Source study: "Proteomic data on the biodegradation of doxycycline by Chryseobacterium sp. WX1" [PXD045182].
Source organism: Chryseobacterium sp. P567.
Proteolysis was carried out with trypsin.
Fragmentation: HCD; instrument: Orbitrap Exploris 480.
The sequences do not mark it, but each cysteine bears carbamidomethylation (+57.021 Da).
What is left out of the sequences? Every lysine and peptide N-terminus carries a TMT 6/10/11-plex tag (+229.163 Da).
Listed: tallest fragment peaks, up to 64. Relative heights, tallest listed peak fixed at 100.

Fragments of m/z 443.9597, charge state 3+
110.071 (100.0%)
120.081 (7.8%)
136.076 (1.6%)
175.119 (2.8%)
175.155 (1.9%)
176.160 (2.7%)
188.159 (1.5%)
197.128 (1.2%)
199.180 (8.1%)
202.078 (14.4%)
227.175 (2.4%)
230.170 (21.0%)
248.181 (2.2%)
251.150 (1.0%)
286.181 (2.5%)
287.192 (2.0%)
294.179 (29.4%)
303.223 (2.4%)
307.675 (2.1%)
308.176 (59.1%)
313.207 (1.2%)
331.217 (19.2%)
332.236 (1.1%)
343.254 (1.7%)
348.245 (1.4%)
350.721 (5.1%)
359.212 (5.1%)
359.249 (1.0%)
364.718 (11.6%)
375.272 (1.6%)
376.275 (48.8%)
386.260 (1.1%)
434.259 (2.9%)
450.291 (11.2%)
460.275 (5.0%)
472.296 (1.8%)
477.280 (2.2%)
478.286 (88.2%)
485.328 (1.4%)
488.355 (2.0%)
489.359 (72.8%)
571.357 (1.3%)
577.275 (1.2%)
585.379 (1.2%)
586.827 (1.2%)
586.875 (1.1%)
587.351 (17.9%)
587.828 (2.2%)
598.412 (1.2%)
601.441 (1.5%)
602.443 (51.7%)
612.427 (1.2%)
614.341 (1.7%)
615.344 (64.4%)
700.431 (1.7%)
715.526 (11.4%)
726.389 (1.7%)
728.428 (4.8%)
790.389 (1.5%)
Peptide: TFHLLLK
Reliability: 99%
Chemical formula: C59[13C]8H110N12[15N]2O13
Precursor error: -1.0 ppm
Bond coverage: 6 of 6
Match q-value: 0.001
Order not shown by the fragments: none
Assignments:
110.071 (100.0%) (immonium H)
120.081 (7.8%) (immonium F)
136.076 (1.6%) (unknown)
175.119 (2.8%) (unknown)
175.155 (1.9%) (unknown)
176.160 (2.7%) (unknown)
188.159 (1.5%) (unknown)
197.128 (1.2%) (unknown)
199.180 (8.1%) (int(LL-CO))
202.078 (14.4%) (unknown)
227.175 (2.4%) (int(LL))
230.170 (21.0%) (cleaved tag)
248.181 (2.2%) (unknown)
251.150 (1.0%) (int(HL))
286.181 (2.5%) (unknown)
287.192 (2.0%) (unknown)
294.179 (29.4%) (unknown)
303.223 (2.4%) (a_1)
307.675 (2.1%) (unknown)
308.176 (59.1%) (b_3^2)
313.207 (1.2%) (unknown)
331.217 (19.2%) (b_1)
332.236 (1.1%) (unknown)
343.254 (1.7%) (unknown)
348.245 (1.4%) (unknown)
350.721 (5.1%) (unknown)
359.212 (5.1%) (unknown)
359.249 (1.0%) (y_1-NH3)
364.718 (11.6%) (b_4^2)
375.272 (1.6%) (unknown)
376.275 (48.8%) (y_1)
386.260 (1.1%) (unknown)
434.259 (2.9%) (unknown)
450.291 (11.2%) (a_2)
460.275 (5.0%) (b_2-H2O)
472.296 (1.8%) (unknown)
477.280 (2.2%) (unknown)
478.286 (88.2%) (b_2)
485.328 (1.4%) (unknown)
488.355 (2.0%) (unknown)
489.359 (72.8%) (y_2)
571.357 (1.3%) (unknown)
577.275 (1.2%) (unknown)
585.379 (1.2%) (unknown)
586.827 (1.2%) (unknown)
586.875 (1.1%) (unknown)
587.351 (17.9%) (a_3)
587.828 (2.2%) (unknown)
598.412 (1.2%) (unknown)
601.441 (1.5%) (unknown)
602.443 (51.7%) (y_3)
612.427 (1.2%) (unknown)
614.341 (1.7%) (unknown)
615.344 (64.4%) (b_3)
700.431 (1.7%) (a_4)
715.526 (11.4%) (y_4)
726.389 (1.7%) (unknown)
728.428 (4.8%) (b_4)
790.389 (1.5%) (unknown)